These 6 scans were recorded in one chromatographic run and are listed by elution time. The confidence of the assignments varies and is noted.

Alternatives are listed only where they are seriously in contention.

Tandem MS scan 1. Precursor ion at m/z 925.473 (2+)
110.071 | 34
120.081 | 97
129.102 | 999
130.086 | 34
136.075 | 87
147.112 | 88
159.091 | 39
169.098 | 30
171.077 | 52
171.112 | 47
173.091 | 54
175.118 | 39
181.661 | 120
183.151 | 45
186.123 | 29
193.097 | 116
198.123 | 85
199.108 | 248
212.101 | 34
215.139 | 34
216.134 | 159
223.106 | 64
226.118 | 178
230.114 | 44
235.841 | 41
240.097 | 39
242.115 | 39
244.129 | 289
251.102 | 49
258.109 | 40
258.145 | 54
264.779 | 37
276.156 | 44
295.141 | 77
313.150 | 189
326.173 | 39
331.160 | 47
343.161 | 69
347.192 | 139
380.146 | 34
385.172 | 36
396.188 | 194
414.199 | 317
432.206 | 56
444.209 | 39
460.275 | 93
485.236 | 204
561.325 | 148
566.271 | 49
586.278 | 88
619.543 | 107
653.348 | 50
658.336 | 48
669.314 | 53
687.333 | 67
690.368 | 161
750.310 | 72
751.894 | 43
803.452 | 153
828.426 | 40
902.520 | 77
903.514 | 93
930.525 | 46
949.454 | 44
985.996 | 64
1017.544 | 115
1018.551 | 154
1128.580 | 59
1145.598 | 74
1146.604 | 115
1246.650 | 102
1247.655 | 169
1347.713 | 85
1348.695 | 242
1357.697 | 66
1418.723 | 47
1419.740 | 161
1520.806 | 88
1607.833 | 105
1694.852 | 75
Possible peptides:
- (+57.02)-VSSTATTQDVIETLAEK - 70%
Assignments:
129.10: a(1)
130.09: y(1)-NH3
147.11: y(1)
173.09: internal TA
212.10: internal TQ-H2O
215.14: internal TL
216.13: a(2)
226.12: b(2)-H2O
230.11: internal TQ
244.13: b(2)
258.15: y(2)-H2O
276.16: y(2)
313.15: b(3)-H2O
331.16: b(3)
343.16: internal QDV
347.19: y(3)
414.20: b(4)-H2O
432.21: b(4)
444.21: internal TQDV
460.28: y(4)
485.24: b(5)-H2O
561.33: y(5)
586.28: b(6)-H2O
687.33: b(7)-H2O
690.37: y(6)
751.89: y(14)-NH3++
803.45: y(7)
902.52: y(8)
1017.54: y(9)
1128.58: y(10)-NH3
1145.60: y(10)
1246.65: y(11)
1347.71: y(12)
1418.72: y(13)

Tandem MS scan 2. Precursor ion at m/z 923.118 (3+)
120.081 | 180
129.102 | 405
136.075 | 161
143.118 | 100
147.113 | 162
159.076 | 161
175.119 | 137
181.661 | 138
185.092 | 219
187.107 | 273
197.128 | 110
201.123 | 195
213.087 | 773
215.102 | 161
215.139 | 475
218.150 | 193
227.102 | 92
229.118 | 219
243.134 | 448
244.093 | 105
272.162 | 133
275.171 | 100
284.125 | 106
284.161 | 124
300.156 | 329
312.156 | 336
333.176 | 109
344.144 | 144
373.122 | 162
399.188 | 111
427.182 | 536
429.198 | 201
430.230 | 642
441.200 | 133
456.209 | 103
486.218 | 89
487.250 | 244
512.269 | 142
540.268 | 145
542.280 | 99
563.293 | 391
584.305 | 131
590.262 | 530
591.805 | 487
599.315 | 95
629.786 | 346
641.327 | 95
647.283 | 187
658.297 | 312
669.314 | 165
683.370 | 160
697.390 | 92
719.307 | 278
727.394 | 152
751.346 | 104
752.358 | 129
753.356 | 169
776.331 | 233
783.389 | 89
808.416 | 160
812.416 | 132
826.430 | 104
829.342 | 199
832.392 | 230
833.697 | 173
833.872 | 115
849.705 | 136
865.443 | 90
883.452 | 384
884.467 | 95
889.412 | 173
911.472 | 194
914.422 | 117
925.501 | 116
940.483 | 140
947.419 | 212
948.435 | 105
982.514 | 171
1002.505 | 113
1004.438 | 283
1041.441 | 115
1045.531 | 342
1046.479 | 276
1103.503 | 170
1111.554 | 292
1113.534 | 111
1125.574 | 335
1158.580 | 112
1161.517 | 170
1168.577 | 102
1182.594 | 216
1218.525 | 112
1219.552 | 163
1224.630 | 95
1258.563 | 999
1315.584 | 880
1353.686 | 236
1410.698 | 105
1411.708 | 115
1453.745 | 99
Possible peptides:
- LEGELKGPSVDVEVPDVD(+57.02)LEC(+57.02)PDAK - 30%
- LEGELKGPSVDVEVPDVDLE(+57.02)C(+57.02)PDAK - 25%
- LEGELKGPSVDVEVPD(+57.02)VDLEC(+57.02)PDAK - 15%
Assignments, assuming the first:
129.10: y(1)-H2O
147.11: y(1)
201.12: y(2)-NH3
215.14: a(2)
218.15: y(2)
243.13: b(2)
272.16: a(3)
284.13: internal PDA
284.16: internal PSV
300.16: b(3)
312.16: internal VPD
333.18: y(3)
344.14: internal DVE
399.19: internal PSVD
429.20: b(4)
430.23: y(4)
441.20: internal EVPD
542.28: b(5)
563.29: b(11)++
590.26: y(5)
658.30: y(11)++
719.31: y(6)
727.39: b(7)
832.39: y(7)
911.47: b(9)
1004.44: y(8)
1103.50: y(9)
1113.53: y(20)++
1125.57: b(11)
1218.53: y(10)
1224.63: b(12)
1315.58: y(11)
1353.69: b(13)

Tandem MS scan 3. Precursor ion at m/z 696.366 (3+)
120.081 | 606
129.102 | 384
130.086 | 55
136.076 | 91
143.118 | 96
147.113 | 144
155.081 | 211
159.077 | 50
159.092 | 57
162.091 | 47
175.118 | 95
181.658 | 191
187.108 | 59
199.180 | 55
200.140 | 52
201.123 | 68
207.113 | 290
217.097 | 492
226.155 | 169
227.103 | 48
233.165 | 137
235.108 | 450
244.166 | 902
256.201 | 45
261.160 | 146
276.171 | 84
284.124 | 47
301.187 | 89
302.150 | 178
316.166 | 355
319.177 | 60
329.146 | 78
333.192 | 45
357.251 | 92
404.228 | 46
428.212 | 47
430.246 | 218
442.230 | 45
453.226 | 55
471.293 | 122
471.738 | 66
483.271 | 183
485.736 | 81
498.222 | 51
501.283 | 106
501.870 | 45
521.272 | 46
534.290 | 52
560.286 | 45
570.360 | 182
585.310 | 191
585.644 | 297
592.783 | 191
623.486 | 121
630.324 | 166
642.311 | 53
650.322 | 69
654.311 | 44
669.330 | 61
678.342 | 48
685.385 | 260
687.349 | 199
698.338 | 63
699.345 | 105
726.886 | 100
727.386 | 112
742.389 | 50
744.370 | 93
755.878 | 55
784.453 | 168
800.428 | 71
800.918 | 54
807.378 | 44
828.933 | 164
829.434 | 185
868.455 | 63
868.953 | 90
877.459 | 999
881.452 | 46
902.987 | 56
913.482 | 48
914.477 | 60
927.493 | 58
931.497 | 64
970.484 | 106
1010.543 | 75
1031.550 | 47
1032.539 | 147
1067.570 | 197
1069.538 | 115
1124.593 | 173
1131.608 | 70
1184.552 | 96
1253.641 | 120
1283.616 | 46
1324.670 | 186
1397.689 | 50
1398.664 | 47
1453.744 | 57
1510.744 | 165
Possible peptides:
- FSVPGFKAEGPE(+57.02)VDVNLPK - 45%
- FSVPGFKAE(+57.02)GPEVDVNLPK - 25%
Assignments, assuming the first:
120.08: F immonium
129.10: y(1)-H2O
130.09: y(1)-NH3
147.11: y(1)
155.08: internal PG
187.11: internal SV
200.14: internal KA
207.11: a(2)
217.10: b(2)-H2O
226.16: y(2)-H2O
235.11: b(2)
244.17: y(2)
276.17: internal FK
284.12: internal PE(+57.02)
302.15: internal PGF
316.17: b(3)-H2O
329.15: internal DVN
333.19: internal GFK
357.25: y(3)
404.23: internal GFKA
428.21: internal VDVN
430.25: internal PGFK
442.23: internal DVNL
471.29: y(4)
498.22: internal PE(+57.02)VD
501.28: internal PGFKA
534.29: y(9)++
570.36: y(5)
585.31: y(16)+++
585.64: y(16)+++ M+1
630.32: internal PGFKAE
685.39: y(6)
726.89: y(13)++
727.39: y(13)++ M+1
784.45: y(7)
800.43: y(14)++
828.93: y(15)++
829.43: y(15)++ M+1
868.46: y(16)-H2O++
868.95: y(16)-NH3++
877.46: y(16)++
1067.57: y(9)
1124.59: y(10)
1253.64: y(11)
1324.67: y(12)

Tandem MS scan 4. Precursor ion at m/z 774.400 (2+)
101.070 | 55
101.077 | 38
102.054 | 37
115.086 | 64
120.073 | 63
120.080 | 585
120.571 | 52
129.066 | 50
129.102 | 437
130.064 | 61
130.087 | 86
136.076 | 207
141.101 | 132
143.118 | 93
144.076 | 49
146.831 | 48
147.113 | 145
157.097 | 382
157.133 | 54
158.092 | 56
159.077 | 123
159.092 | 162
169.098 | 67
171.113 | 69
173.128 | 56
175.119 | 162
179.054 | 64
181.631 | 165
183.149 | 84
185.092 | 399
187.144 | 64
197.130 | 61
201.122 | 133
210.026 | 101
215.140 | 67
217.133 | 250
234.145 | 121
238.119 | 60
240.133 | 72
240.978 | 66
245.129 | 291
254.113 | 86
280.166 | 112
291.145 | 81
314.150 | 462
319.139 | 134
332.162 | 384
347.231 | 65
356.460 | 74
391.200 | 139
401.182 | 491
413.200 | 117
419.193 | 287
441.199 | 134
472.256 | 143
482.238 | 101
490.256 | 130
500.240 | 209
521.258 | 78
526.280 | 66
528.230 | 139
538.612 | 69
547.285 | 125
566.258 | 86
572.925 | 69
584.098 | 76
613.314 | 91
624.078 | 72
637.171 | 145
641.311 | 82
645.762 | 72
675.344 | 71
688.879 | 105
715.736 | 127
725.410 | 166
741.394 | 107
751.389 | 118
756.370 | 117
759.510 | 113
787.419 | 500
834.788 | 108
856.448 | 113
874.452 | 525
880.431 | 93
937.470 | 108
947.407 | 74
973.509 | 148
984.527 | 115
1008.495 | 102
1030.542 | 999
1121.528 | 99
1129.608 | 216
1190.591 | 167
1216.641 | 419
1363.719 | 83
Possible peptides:
- SPFSVGVSPS(+27.99)LDLSK - 65%
Assignments:
120.08: F immonium
129.10: y(1)-H2O
130.09: y(1)-NH3
147.11: y(1)
157.10: a(2)
173.13: internal LS-CO
185.09: b(2)
201.12: internal LS
217.13: internal PF-CO
234.15: y(2)
245.13: internal PF
314.15: b(3)-H2O
332.16: b(3)
347.23: y(3)
391.20: a(4)
401.18: b(4)-H2O
413.20: internal SPS(+27.99)L
419.19: b(4)
441.20: internal PS(+27.99)LD
641.31: internal PS(+27.99)LDLS
787.42: y(7)
856.45: y(8)-H2O
874.45: y(8)
973.51: y(9)
1030.54: y(10)
1129.61: y(11)
1216.64: y(12)
1363.72: y(13)

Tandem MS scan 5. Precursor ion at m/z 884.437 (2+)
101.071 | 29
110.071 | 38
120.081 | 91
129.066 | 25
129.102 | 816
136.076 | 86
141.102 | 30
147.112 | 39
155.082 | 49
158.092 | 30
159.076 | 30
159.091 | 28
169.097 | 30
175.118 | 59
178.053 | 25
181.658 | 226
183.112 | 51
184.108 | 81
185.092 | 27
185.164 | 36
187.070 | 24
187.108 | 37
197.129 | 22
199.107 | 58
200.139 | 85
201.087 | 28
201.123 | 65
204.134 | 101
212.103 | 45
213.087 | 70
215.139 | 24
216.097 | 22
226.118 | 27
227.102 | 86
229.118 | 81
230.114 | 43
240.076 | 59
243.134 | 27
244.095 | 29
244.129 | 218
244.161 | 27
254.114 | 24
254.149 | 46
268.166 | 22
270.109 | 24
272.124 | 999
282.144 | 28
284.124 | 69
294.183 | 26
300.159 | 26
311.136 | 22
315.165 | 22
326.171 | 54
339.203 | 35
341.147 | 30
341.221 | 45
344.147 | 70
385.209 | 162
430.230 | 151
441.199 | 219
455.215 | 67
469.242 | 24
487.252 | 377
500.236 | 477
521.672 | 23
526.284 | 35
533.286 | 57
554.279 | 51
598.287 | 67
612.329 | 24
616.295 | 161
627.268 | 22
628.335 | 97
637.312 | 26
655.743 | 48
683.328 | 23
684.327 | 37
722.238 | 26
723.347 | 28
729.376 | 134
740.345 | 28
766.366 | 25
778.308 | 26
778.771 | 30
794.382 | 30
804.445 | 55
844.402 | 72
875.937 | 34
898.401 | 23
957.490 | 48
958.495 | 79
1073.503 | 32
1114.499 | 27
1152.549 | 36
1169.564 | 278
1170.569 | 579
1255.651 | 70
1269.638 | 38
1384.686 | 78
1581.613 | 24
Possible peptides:
- (+57.02)-VDIDVPDLDIEGPEGK - 65%
- VD(+57.02)IDVPDLDIEGPEGK - 5%
Assignments, assuming the first:
129.10: a(1)
147.11: y(1)
155.08: internal GP
159.08: internal EG-CO
185.09: internal PD-CO
187.07: internal EG
187.11: y(2)-NH3
197.13: internal VP
199.11: internal PE-CO
201.12: internal DI-CO
204.13: y(2)
213.09: internal PD
215.14: internal IE-CO
227.10: internal PE
229.12: internal DI
243.13: internal IE
244.13: a(2)
254.11: b(2)-H2O
272.12: b(2)
284.12: internal EGP
315.17: y(3)-H2O
326.17: internal PDL
341.15: internal GPEG
344.15: internal DID
385.21: b(3)
430.23: y(4)
441.20: internal PDLD
469.24: y(5)-H2O
487.25: y(5)
500.24: b(4)
554.28: internal PDLDI
598.29: y(6)-H2O
616.30: y(6)
683.33: y(13)-H2O++
729.38: y(7)
844.40: y(8)
957.49: y(9)
1152.55: y(11)-NH3
1169.56: y(11)

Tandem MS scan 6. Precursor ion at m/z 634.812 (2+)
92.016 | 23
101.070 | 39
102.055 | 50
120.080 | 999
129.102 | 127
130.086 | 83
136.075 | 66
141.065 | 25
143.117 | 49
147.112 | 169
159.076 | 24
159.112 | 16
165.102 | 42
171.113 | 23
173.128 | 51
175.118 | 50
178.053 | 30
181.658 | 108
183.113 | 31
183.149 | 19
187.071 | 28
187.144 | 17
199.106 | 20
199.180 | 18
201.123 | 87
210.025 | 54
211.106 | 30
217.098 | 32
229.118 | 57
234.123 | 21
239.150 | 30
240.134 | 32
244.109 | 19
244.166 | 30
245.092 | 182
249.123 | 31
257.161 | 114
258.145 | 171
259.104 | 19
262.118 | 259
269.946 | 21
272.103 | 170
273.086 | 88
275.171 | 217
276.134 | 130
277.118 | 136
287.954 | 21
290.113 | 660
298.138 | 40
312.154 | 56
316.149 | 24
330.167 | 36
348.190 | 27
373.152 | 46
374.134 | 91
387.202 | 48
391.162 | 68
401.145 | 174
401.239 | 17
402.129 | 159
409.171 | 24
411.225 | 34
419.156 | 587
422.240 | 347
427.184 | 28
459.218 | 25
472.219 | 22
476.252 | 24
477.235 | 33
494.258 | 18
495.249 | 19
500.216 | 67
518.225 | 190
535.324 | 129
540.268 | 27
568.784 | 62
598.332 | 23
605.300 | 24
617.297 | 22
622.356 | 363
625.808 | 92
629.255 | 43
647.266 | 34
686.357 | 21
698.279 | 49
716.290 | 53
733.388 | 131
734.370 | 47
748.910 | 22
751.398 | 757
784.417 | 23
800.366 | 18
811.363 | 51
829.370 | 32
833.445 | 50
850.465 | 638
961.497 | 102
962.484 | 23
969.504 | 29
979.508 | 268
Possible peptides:
- (+27.99)-NFEVESLFQK - 60%
Assignments:
101.07: Q immonium
102.06: E immonium
120.08: F immonium
129.10: y(1)-H2O
130.09: y(1)-NH3
147.11: y(1)
173.13: internal SL-CO
183.11: internal SL-H2O
201.12: internal SL
211.11: internal EV-H2O
229.12: internal EV
249.12: internal FE-CO
257.16: y(2)-H2O
258.15: y(2)-NH3
262.12: a(2)
272.10: b(2)-H2O
273.09: b(2)-NH3
275.17: y(2)
276.13: internal FQ
277.12: internal FE
290.11: b(2)
298.14: internal VES-H2O
312.15: internal ESL-H2O
316.15: internal VES
330.17: internal ESL
348.19: internal SLF
391.16: a(3)
401.15: b(3)-H2O
402.13: b(3)-NH3
419.16: b(3)
422.24: y(3)
476.25: internal SLFQ
477.24: internal ESLF
500.22: b(4)-H2O
518.23: b(4)
535.32: y(4)
622.36: y(5)
625.81: p-H2O++
629.26: b(5)-H2O
647.27: b(5)
716.29: b(6)-H2O
733.39: y(6)-H2O
734.37: y(6)-NH3
751.40: y(6)
829.37: b(7)-H2O
833.45: y(7)-NH3
850.47: y(7)
961.50: y(8)-H2O
962.48: y(8)-NH3
979.51: y(8)

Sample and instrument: Sample organism: Mus musculus. The sample was digested using trypsin. MS instrument: Orbitrap Eclipse | fragmentation: HCD.